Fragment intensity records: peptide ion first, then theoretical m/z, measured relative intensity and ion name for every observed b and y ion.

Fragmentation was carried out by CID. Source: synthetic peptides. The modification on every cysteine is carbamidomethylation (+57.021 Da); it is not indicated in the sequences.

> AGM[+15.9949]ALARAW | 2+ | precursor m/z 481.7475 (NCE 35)
205.097 / 25 <y1>;
276.134 / 37 <y2>;
344.200 / 3 <y6++>;
347.138 / 22 <b4>;
379.703 / 10 <b8++>;
417.718 / 41 <y7++>;
432.235 / 47 <y3>;
446.229 / 9 <y8++>;
460.222 / 59 <b5>;
503.272 / 100 <y4>;
531.260 / 19 <b6>;
616.357 / 43 <y5>;
687.361 / 72 <b7>;
758.398 / 55 <b8>

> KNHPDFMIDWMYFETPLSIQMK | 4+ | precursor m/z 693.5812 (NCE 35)
243.145 / 4 <b2>;
260.152 / 2 <y4++>;
278.153 / 2 <y2>;
296.646 / 2 <b5++>;
303.668 / 2 <y5++>;
328.497 / 2 <b8+++>;
360.210 / 3 <y6++>;
366.839 / 2 <b9+++>;
370.180 / 1 <b6++>;
380.204 / 5 <b3>;
406.212 / 8 <y3>;
408.736 / 56 <y7++>;
435.700 / 6 <b7++>;
459.260 / 17 <y8++>;
472.546 / 5 <b11+++>;
477.257 / 3 <b4>;
492.242 / 18 <b8++>;
519.296 / 8 <y4>;
523.781 / 4 <y9++>;
526.900 / 11 <b12+++>;
549.755 / 20 <b9++>;
575.923 / 11 <b13+++>;
592.284 / 12 <b5>;
597.315 / 14 <y10++>;
606.328 / 28 <y5>;
618.937 / 21 <b14+++>;
642.795 / 32 <b10++>;
652.620 / 73 <b15+++>;
678.847 / 38 <y11++>;
684.971 / 100 <b16+++>;
708.315 / 32 <b11++>;
719.412 / 14 <y6>;
722.666 / 4 <b17+++>;
739.352 / 9 <b6>;
744.367 / 16 <y12++>;
751.676 / 24 <b18+++>;
789.847 / 65 <b12++>;
816.465 / 71 <y7>;
832.057 / 22 <b20+++>;
837.407 / 6 <y13++>;
843.727 / 10 <y20+++>;
863.381 / 25 <b13++>;
870.393 / 8 <b7>;
875.737 / 15 <b21+++>;
881.741 / 7 <y21+++>;
894.920 / 6 <y14++>;
917.512 / 24 <y8>;
927.903 / 71 <b14++>;
951.462 / 5 <y15++>;
978.426 / 67 <b15++>;
983.477 / 7 <b8>;
1016.983 / 2 <y16++>;
1026.953 / 3 <b16++>;
1046.555 / 8 <y9>;
1083.495 / 5 <b17++>;
1090.517 / 1 <y17++>;
1098.504 / 3 <b9>;
1127.011 / 3 <b18++>;
1183.553 / 1 <b19++>;
1193.623 / 3 <y10>

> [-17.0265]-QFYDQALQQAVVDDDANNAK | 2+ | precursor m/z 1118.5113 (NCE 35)
422.171 / 1 <b3>;
446.236 / 3 <y4>;
517.273 / 4 <y5>;
537.198 / 3 <b4>;
566.267 / 1 <y11++>;
632.300 / 5 <y6>;
665.257 / 9 <b5>;
736.294 / 62 <b6>;
747.327 / 13 <y7>;
750.868 / 1 <y14++>;
786.387 / 5 <y15++>;
849.378 / 33 <b7>;
850.416 / 16 <y16++>;
862.354 / 100 <y8>;
907.929 / 9 <y17++>;
961.422 / 95 <y9>;
977.436 / 9 <b8>;
989.461 / 6 <y18++>;
1060.491 / 37 <y10>;
1062.995 / 3 <y19++>;
1105.495 / 8 <b9>;
1131.528 / 35 <y11>;
1176.532 / 76 <b10>;
1259.586 / 24 <y12>;
1275.600 / 68 <b11>;
1374.669 / 55 <b12>;
1387.645 / 26 <y13>;
1489.696 / 2 <b13>;
1500.729 / 12 <y14>;
1571.766 / 6 <y15>;
1604.723 / 1 <b14>;
1790.787 / 2 <b16>;
1904.830 / 1 <b17>

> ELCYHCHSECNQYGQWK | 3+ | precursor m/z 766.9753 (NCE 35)
333.192 / 25 <y2>;
341.171 / 6 <y5++>;
403.165 / 9 <b3>;
432.162 / 6 <b6++>;
461.251 / 12 <y3>;
462.222 / 9 <y7++>;
500.692 / 12 <b7++>;
518.272 / 50 <y4>;
542.237 / 22 <y8++>;
544.208 / 12 <b8++>;
566.228 / 6 <b4>;
606.759 / 9 <y9++>;
608.729 / 16 <b9++>;
650.275 / 28 <y10++>;
681.336 / 100 <y5>;
688.744 / 19 <b10++>;
703.287 / 62 <b5>;
718.804 / 53 <y11++>;
745.766 / 56 <b11++>;
798.820 / 56 <y12++>;
809.394 / 41 <y6>;
863.317 / 12 <b6>;
867.349 / 84 <y13++>;
891.327 / 25 <b13++>;
919.838 / 19 <b14++>;
923.437 / 34 <y7>;
948.881 / 41 <y14++>;
983.867 / 34 <b15++>;
1000.376 / 16 <b7>;
1028.896 / 50 <y15++>;
1076.907 / 25 <b16++>;
1083.468 / 41 <y8>;
1085.438 / 16 <y16++>;
1087.408 / 9 <b8>;
1212.510 / 22 <y9>;
1216.451 / 6 <b9>;
1299.542 / 25 <y10>

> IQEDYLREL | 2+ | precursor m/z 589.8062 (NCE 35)
242.150 / 8 <b2>;
261.145 / 6 <y2>;
371.193 / 8 <b3>;
417.246 / 39 <y3>;
459.738 / 10 <b7++>;
469.235 / 4 <y7++>;
486.219 / 12 <b4>;
524.259 / 100 <b8++>;
530.330 / 29 <y4>;
533.264 / 7 <y8++>;
649.283 / 12 <b5>;
693.393 / 25 <y5>;
762.367 / 24 <b6>;
808.420 / 42 <y6>;
918.468 / 44 <b7>;
937.463 / 33 <y7>;
1047.510 / 17 <b8>

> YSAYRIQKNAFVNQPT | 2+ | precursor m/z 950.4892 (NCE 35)
345.177 / 1 <y3>;
459.220 / 3 <y4>;
558.288 / 2 <y5>;
562.796 / 1 <b9++>;
598.315 / 1 <b10++>;
641.304 / 12 <b5>;
671.849 / 3 <b11++>;
705.357 / 5 <y6>;
708.391 / 2 <y12++>;
721.383 / 9 <b12++>;
754.388 / 14 <b6>;
776.394 / 9 <y7>;
778.404 / 13 <b13++>;
789.923 / 3 <y13++>;
825.442 / 22 <y14++>;
842.434 / 100 <b14++>;
868.958 / 4 <y15++>;
882.447 / 44 <b7>;
890.437 / 11 <y8>;
1010.542 / 27 <b8>;
1018.532 / 9 <y9>;
1124.585 / 11 <b9>;
1146.590 / 2 <y10>;
1195.622 / 18 <b10>;
1259.674 / 3 <y11>;
1342.690 / 19 <b11>;
1415.775 / 2 <y12>;
1441.759 / 27 <b12>;
1555.802 / 12 <b13>;
1683.860 / 8 <b14>

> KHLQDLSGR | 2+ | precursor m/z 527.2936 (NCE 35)
266.161 / 2 <b2>;
379.245 / 2 <b3>;
432.257 / 8 <y4>;
463.246 / 100 <y8++>;
547.283 / 2 <y5>;
622.331 / 4 <b5>;
675.342 / 8 <y6>;
788.426 / 13 <y7>;
925.485 / 5 <y8>

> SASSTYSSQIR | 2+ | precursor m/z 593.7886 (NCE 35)
175.119 / 8 <y1>;
246.108 / 9 <b3>;
288.203 / 29 <y2>;
333.140 / 4 <b4>;
416.262 / 46 <y3>;
427.722 / 5 <y7++>;
434.188 / 13 <b5>;
471.238 / 5 <y8++>;
503.294 / 41 <y4>;
514.754 / 53 <y9++>;
550.273 / 7 <y10++>;
590.326 / 7 <y5>;
684.284 / 9 <b7>;
753.389 / 100 <y6>;
771.316 / 4 <b8>;
854.437 / 34 <y7>;
899.374 / 16 <b9>;
941.469 / 23 <y8>;
1012.458 / 16 <b10>;
1028.501 / 22 <y9>

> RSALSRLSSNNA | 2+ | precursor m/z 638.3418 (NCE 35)
244.140 / 1 <b2>;
315.178 / 4 <b3>;
336.201 / 7 <b6++>;
392.743 / 3 <b7++>;
405.173 / 3 <y4>;
428.262 / 8 <b4>;
436.259 / 5 <b8++>;
479.775 / 5 <b9++>;
481.257 / 3 <y9++>;
492.205 / 5 <y5>;
515.294 / 8 <b5>;
516.775 / 3 <y10++>;
536.797 / 14 <b10++>;
560.291 / 3 <y11++>;
593.818 / 100 <b11++>;
605.289 / 11 <y6>;
671.395 / 4 <b6>;
761.390 / 3 <y7>;
848.422 / 4 <y8>;
961.506 / 5 <y9>;
1032.543 / 12 <y10>;
1119.575 / 25 <y11>

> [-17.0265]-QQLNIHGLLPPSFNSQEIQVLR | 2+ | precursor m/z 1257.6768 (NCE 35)
467.225 / 2 <b4>;
580.309 / 8 <b5>;
628.414 / 2 <y5>;
717.368 / 16 <b6>;
757.457 / 3 <y6>;
774.389 / 20 <b7>;
870.986 / 2 <y15++>;
887.473 / 48 <b8>;
968.026 / 8 <y17++>;
972.547 / 10 <y8>;
1000.557 / 71 <b9>;
1086.590 / 3 <y9>;
1097.610 / 1 <b10>;
1233.659 / 2 <y10>;
1320.691 / 5 <y11>;
1417.743 / 7 <y12>;
1514.796 / 100 <y13>;
1627.880 / 15 <y14>;
1629.838 / 5 <b15>;
1740.964 / 3 <y15>;
1797.986 / 11 <y16>;
1935.045 / 2 <y17>

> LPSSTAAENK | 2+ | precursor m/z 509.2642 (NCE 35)
211.144 / 10 <b2>;
261.156 / 9 <y2>;
298.176 / 2 <b3>;
385.208 / 2 <b4>;
390.198 / 1 <y3>;
404.196 / 2 <y8++>;
452.722 / 100 <y9++>;
461.235 / 5 <y4>;
486.256 / 4 <b5>;
532.273 / 5 <y5>;
557.293 / 2 <b6>;
628.330 / 1 <b7>;
633.320 / 6 <y6>;
720.352 / 7 <y7>;
757.373 / 7 <b8>;
807.384 / 30 <y8>;
871.416 / 2 <b9>;
904.437 / 10 <y9>

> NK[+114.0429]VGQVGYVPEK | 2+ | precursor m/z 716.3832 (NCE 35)
276.155 / 1 <y2>;
357.188 / 28 <b2>;
370.706 / 1 <b6++>;
373.208 / 71 <y3>;
399.217 / 1 <b7++>;
456.257 / 30 <b3>;
460.248 / 1 <y8++>;
472.277 / 19 <y4>;
488.759 / 2 <y9++>;
513.278 / 3 <b4>;
530.283 / 2 <b9++>;
538.293 / 28 <y10++>;
578.809 / 2 <b10++>;
635.340 / 5 <y5>;
641.337 / 10 <b5>;
643.330 / 4 <b11++>;
659.362 / 100 <y11++>;
692.361 / 24 <y6>;
740.405 / 11 <b6>;
791.430 / 9 <y7>;
797.426 / 3 <b7>;
919.488 / 7 <y8>;
960.490 / 15 <b8>;
976.510 / 47 <y9>;
1059.558 / 67 <b9>;
1075.578 / 42 <y10>;
1285.654 / 4 <b11>

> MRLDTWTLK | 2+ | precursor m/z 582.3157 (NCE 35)
260.197 / 22 <y2>;
288.149 / 11 <b2>;
361.245 / 17 <y3>;
382.203 / 3 <y6++>;
401.233 / 6 <b3>;
402.197 / 8 <b6++>;
438.745 / 8 <y7++>;
452.721 / 17 <b7++>;
509.263 / 17 <b8++>;
516.260 / 100 <b4>;
516.795 / 22 <y8++>;
547.324 / 11 <y4>;
617.308 / 14 <b5>;
648.372 / 64 <y5>;
763.398 / 11 <y6>;
803.387 / 19 <b6>;
876.483 / 17 <y7>;
904.435 / 56 <b7>;
1017.519 / 86 <b8>

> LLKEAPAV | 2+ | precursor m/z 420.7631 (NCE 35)
189.123 / 2 <y2>;
227.175 / 36 <b2>;
357.213 / 4 <y4>;
362.224 / 6 <b7++>;
364.221 / 3 <y7++>;
486.256 / 2 <y5>;
614.351 / 100 <y6>;
652.403 / 3 <b6>;
723.440 / 19 <b7>;
727.435 / 6 <y7>